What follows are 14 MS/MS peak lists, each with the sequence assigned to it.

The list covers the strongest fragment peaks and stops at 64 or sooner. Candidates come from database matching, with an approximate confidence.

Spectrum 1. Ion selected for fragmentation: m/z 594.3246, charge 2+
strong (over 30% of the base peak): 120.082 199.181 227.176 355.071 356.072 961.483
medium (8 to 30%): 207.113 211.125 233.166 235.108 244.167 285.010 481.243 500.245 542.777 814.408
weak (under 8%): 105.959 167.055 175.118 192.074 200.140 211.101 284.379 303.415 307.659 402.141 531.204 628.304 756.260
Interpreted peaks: 500.25 -> y4; 628.30 -> y5 +Q; 814.41 -> y7 +SV; 961.48 -> y8 +F; 481.24 -> y8(2+); 227.18 -> b2 +LL; 199.18 -> a2; 207.11 -> int FS-CO; 235.11 -> int FS; 120.08 -> Imm-F
Putative peptide: LLFSVQHSEK - highly likely
Error: +0.0 ppm | Cleavages seen: 4 of 9 | Source protein: Fructose-1,6-bisphosphatase class 3 (fbp, Q45597)

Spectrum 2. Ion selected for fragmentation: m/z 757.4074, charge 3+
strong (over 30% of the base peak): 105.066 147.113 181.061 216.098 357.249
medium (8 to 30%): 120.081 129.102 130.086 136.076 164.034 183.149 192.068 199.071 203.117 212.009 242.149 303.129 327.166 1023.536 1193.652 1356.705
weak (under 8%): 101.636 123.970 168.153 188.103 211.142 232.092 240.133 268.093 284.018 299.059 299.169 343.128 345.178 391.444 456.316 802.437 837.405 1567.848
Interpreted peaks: 147.11 -> y1 +K; 357.25 -> y3 +PI; 456.32 -> y4 +V; 1023.54 -> y9; 1193.65 -> y11 +GL; 1356.71 -> y12 +Y; 216.10 -> b2 +SQ; 303.13 -> b3 +S; 129.10 -> y1-H2O; 130.09 -> y1-NH3; 199.07 -> b2-NH3; 343.13 -> b4-NH3; 188.10 -> a2; 183.15 -> int PI-CO; 211.14 -> int PI; 232.09 -> int SGS; 242.15 -> int IAG; 345.18 -> int SGSI; 136.08 -> Imm-Y
Putative peptide: SQSGSIIAGLYGLDSHDIVPIK - highly likely
Error: +2.2 ppm | Cleavages seen: 8 of 21 | Source protein: Uncharacterized RNA methyltransferase YfjO (yfjO, O31545)

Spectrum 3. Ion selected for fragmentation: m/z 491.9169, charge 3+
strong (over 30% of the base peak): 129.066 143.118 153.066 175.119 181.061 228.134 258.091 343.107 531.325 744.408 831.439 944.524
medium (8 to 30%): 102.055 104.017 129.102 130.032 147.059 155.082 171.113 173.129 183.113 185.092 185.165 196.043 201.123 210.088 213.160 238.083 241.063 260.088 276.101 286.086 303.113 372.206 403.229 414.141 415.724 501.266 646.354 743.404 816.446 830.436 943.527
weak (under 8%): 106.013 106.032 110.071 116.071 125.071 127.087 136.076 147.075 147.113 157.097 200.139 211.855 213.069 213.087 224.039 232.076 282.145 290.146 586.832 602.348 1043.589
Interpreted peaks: 175.12 -> y1 +R; 290.15 -> y2 +D; 403.23 -> y3 +I; 531.33 -> y4 +K; 646.35 -> y5 +D; 743.40 -> y6 +P; 372.21 -> y6(2+); 830.44 -> y7 +S; 415.72 -> y7(2+); 943.53 -> y8 +I; 286.09 -> b2-H2O; 343.11 -> b3-H2O; 414.14 -> b4-H2O; 102.06 -> a1; 276.10 -> a2; 228.13 -> int GAV; 303.11 -> int C[+71.0371]GA
Putative peptide: EC[+71.0371]GAVISPDKIDR - highly likely
Source protein: UDP-N-acetylmuramoyl-tripeptide--D-alanyl-D-alanine ligase (murF, P96613)

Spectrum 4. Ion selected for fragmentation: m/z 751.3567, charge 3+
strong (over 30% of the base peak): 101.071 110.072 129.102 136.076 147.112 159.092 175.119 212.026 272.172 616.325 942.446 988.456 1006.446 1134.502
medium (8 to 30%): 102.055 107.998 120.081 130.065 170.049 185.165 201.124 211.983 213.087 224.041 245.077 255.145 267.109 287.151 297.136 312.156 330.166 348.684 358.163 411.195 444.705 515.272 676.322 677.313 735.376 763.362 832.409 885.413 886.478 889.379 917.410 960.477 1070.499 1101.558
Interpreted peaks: 175.12 -> y1 +R; 272.17 -> y2 +P; 515.27 -> y4 +GW; 616.33 -> y5 +T; 763.36 -> y6 +M[Oxidation]; 1006.45 -> y9 +GGE; 1134.50 -> y10 +Q; 255.15 -> y2-NH3; 942.45 -> y9-CH4SO; 1070.50 -> y10-CH4SO; 297.14 -> b2-H2O; 676.32 -> b5-H2O; 677.31 -> b5-NH3; 889.38 -> b7-NH3; 444.71 -> b7-H2O(2+); 988.46 -> b8-NH3; 1101.56 -> b9-NH3; 101.07 -> a1; 287.15 -> a2; 213.09 -> int PD; 267.11 -> int EH; 312.16 -> int PDV; 102.06 -> Imm-E; 110.07 -> Imm-H; 159.09 -> Imm-W
Putative peptide: QWIEHPDVIQGGEM[Oxidation]TGWPR - highly likely
Error: +0.1 ppm | Cleavages seen: 7 of 18 | Source protein: Putative adenine deaminase YerA (yerA, O34909)

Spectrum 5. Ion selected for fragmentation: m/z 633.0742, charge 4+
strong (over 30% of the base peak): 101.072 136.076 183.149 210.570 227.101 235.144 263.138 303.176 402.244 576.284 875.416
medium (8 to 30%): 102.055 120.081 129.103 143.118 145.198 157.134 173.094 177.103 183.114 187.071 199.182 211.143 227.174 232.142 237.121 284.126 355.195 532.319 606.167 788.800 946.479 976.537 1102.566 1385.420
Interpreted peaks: 232.14 -> y2 +GR; 303.18 -> y3 +A; 402.24 -> y4 +V; 576.28 -> y5 +C[+71.0371]; 946.48 -> y9; 1102.57 -> y11 +GV; 263.14 -> b2 +VY; 235.14 -> a2; 284.13 -> int PEG; 101.07 -> Imm-Q; 102.06 -> Imm-E; 136.08 -> Imm-Y
Putative peptide: VYILGEGNQVQPEGVAGELC[+71.0371]VAGR - highly likely

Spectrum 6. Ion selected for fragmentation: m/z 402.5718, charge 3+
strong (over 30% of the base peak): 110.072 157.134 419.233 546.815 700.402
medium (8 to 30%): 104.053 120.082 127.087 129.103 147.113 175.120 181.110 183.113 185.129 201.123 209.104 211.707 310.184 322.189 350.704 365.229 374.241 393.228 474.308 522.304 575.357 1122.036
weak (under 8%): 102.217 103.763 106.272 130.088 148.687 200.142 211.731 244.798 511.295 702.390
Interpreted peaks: 175.12 -> y1 +R; 474.31 -> y4 +VSI; 700.40 -> y6 +PE; 350.70 -> y6(2+); 419.23 -> y7(2+) +H; 511.30 -> y9(2+) +LA; 546.82 -> y10(2+) +A; 185.13 -> b2 +IA; 157.13 -> a2; 181.11 -> int AH-CO; 183.11 -> int SI-H2O; 201.12 -> int SI; 209.10 -> int AH; 322.19 -> int LAH; 393.23 -> int ALAH; 110.07 -> Imm-H
Putative peptide: IALAHPEVSIR - almost certain
Error: +0.6 ppm | Cleavages seen: 6 of 10 | Source protein: DNA mismatch repair protein MutL (mutL, P49850)

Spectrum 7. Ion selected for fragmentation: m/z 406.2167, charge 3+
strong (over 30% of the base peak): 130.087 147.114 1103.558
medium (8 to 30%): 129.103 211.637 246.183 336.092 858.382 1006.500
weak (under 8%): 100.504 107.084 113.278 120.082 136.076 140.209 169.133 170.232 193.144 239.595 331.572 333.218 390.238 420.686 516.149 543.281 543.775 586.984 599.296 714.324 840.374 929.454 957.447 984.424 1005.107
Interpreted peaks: 147.11 -> y1 +K; 246.18 -> y2 +V; 333.22 -> y3 +S; 390.24 -> y4 +G; 1006.50 -> y9; 1103.56 -> y10 +P; 129.10 -> y1-H2O; 130.09 -> y1-NH3; 543.28 -> y10-H2O(2+); 543.78 -> y10-NH3(2+); 714.32 -> int PVRMDD
Putative peptide: IPVRMDDGSVK - almost certain
Error: +0.1 ppm | Cleavages seen: 6 of 10 | Source protein: Cryptic catabolic NAD-specific glutamate dehydrogenase GudB (gudB, P50735)

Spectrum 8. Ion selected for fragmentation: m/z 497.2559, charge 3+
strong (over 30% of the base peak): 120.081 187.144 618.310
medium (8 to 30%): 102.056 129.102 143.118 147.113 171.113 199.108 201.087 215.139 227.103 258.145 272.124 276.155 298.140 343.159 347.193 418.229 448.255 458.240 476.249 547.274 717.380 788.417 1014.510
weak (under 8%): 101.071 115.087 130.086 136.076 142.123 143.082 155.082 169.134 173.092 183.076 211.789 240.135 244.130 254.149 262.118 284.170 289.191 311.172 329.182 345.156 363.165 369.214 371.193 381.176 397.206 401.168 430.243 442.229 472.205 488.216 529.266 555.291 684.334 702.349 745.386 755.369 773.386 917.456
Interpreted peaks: 147.11 -> y1 +K; 276.16 -> y2 +E; 347.19 -> y3 +A; 418.23 -> y4 +A; 547.27 -> y5 +E; 618.31 -> y6 +A; 717.38 -> y7 +V; 788.42 -> y8 +A; 917.46 -> y9 +E; 1014.51 -> y10 +P; 215.14 -> b2 +TI; 329.18 -> b4 +GG; 476.25 -> b5 +F; 702.35 -> b7 +PE; 773.39 -> b8 +A; 129.10 -> y1-H2O; 130.09 -> y1-NH3; 258.15 -> y2-H2O; 529.27 -> y5-H2O; 254.15 -> b3-H2O; 311.17 -> b4-H2O; 458.24 -> b5-H2O; 555.29 -> b6-H2O; 684.33 -> b7-H2O; 755.37 -> b8-H2O; 187.14 -> a2; 448.26 -> a5; 745.39 -> a8; 115.09 -> int AA-CO; 143.08 -> int AA; 143.12 -> int IG-CO; 171.11 -> int IG; 173.09 -> int EA-CO; 183.08 -> int EA-H2O; 199.11 -> int PE-CO; 201.09 -> int EA; 227.10 -> int PE; 262.12 -> int GGF; 272.12 -> int AEA; 298.14 -> int PEA; 343.16 -> int AEAA; 371.19 -> int EAVA; 397.21 -> int PEAV; 401.17 -> int EAAE; 102.06 -> Imm-E; 120.08 -> Imm-F
Putative peptide: TIGGFPEAVAEAAEK - almost certain
Error: -0.1 ppm | Cleavages seen: 12 of 14 | Source protein: Arginine--tRNA ligase (argS, P46906)

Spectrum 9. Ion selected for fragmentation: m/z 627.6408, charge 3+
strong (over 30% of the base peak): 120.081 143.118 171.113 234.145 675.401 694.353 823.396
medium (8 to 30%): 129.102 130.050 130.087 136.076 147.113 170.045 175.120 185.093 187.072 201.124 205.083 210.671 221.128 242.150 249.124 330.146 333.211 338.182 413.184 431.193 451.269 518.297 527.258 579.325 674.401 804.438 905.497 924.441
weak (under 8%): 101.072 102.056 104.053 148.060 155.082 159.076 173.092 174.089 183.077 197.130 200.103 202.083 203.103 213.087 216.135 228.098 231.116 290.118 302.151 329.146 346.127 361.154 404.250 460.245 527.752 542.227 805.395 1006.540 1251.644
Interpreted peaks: 175.12 -> y1 +R; 460.25 -> y4 +TPS; 527.75 -> y9(2+); 202.08 -> b2 +NS; 174.09 -> a2; 101.07 -> Imm-Q; 102.06 -> Imm-E
Putative peptide: NSEGLQVVLDNHDTPSR - highly likely
Error: -1.0 ppm | Cleavages seen: 4 of 16 | Source protein: Protein-glutamate methylesterase/protein-glutamine glutaminase (cheB, Q05522)

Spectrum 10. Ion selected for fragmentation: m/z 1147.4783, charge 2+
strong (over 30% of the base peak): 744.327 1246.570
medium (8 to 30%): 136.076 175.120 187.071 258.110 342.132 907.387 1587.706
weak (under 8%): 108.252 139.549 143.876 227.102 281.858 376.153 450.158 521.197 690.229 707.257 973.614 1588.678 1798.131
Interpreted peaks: 175.12 -> y1 +R; 744.33 -> y7; 907.39 -> y8 +Y; 1246.57 -> y11 +PEL; 1587.71 -> y14 +PED; 187.07 -> b2 +GE; 258.11 -> b3 +A; 707.26 -> b7; 690.23 -> b7-NH3; 227.10 -> int PE; 342.13 -> int DPE; 136.08 -> Imm-Y
Putative peptide: GEAYGNDPEDPELYPGGENDR - highly likely
Error: +0.6 ppm | Cleavages seen: 7 of 20 | Source protein: Alanine--tRNA ligase (alaS, O34526)

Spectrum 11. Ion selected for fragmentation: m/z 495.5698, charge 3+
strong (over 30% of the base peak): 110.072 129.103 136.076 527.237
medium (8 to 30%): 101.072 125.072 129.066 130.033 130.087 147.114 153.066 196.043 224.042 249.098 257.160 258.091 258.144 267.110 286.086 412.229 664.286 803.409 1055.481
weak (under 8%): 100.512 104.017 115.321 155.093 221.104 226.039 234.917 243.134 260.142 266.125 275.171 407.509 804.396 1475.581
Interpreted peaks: 147.11 -> y1 +K; 275.17 -> y2 +Q; 412.23 -> y3 +H; 803.41 -> y6 +YLD; 129.10 -> y1-H2O; 130.09 -> y1-NH3; 257.16 -> y2-H2O; 258.14 -> y2-NH3; 286.09 -> b2-NH3; 527.24 -> b4-H2O; 664.29 -> b5-H2O; 1055.48 -> b8-H2O; 101.07 -> a1; 243.13 -> int LE; 249.10 -> int EH-H2O; 266.13 -> int HQ; 267.11 -> int EH; 110.07 -> Imm-H; 136.08 -> Imm-Y
Putative peptide: QC[+71.0371]LEHYLDHQK - highly likely
Source protein: DNA gyrase subunit A (gyrA, P05653)

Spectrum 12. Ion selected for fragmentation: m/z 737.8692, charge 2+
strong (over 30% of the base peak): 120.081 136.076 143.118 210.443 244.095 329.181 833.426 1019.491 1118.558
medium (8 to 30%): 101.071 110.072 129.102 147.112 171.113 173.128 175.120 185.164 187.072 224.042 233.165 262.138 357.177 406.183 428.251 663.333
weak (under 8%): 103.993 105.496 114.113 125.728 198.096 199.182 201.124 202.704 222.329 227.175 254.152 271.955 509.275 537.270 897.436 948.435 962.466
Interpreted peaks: 175.12 -> y1 +R; 406.18 -> y3 +GC[+71.0371]; 663.33 -> y6 +SAV; 833.43 -> y8 +GL; 962.47 -> y9 +E; 1019.49 -> y10 +G; 1118.56 -> y11 +V; 187.07 -> b2 +GE; 244.10 -> b3 +G; 357.18 -> b4 +I; 329.18 -> a4
Putative peptide: GEGIVGEGLSAVGC[+71.0371]R - highly likely
Source protein: Uncharacterized protein YhbF (yhbF, P39133)

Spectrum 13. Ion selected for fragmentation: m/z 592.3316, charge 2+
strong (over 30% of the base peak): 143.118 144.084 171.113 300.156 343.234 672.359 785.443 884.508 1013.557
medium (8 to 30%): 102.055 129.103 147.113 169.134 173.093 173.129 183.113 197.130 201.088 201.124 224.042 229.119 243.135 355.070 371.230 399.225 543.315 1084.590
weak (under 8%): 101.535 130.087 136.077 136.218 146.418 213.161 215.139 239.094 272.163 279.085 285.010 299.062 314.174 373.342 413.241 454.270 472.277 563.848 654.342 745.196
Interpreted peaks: 147.11 -> y1 +K; 343.23 -> y3 +PV; 472.28 -> y4 +E; 543.32 -> y5 +A; 272.16 -> y5(2+); 672.36 -> y6 +E; 785.44 -> y7 +I; 884.51 -> y8 +V; 1013.56 -> y9 +E; 1084.59 -> y10 +A; 171.11 -> b2 +VA; 300.16 -> b3 +E; 399.23 -> b4 +V; 129.10 -> y1-H2O; 130.09 -> y1-NH3; 454.27 -> y4-H2O; 654.34 -> y6-H2O; 143.12 -> a2; 371.23 -> a4; 169.13 -> int PV-CO; 173.09 -> int AE-CO; 197.13 -> int PV; 201.09 -> int AE; 201.12 -> int EV-CO; 213.16 -> int VI; 215.14 -> int IE-CO; 229.12 -> int EV; 243.14 -> int IE; 314.17 -> int IEA; 413.24 -> int AEVI; 102.06 -> Imm-E
Putative peptide: VAEVIEAEPVK - almost certain
Error: -0.8 ppm | Cleavages seen: 9 of 10 | Source protein: Methionine--tRNA ligase (metG, P37465)

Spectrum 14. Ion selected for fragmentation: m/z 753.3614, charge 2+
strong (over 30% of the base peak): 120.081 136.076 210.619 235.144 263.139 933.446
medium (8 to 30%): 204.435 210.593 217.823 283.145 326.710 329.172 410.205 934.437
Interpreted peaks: 933.45 -> y9; 263.14 -> b2 +YV; 410.21 -> b3 +F; 235.14 -> a2; 120.08 -> Imm-F; 136.08 -> Imm-Y
Putative peptide: YVFYPADTTTAEK - highly likely
Error: -0.2 ppm | Cleavages seen: 3 of 12 | Source protein: Uncharacterized lipoprotein YerH (yerH, O34629)

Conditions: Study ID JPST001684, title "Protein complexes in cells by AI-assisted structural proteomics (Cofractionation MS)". Species sampled: Bacillus subtilis subsp. subtilis str. 168. Proteins were cut into peptides with trypsin. Instrument for these spectra: Q Exactive.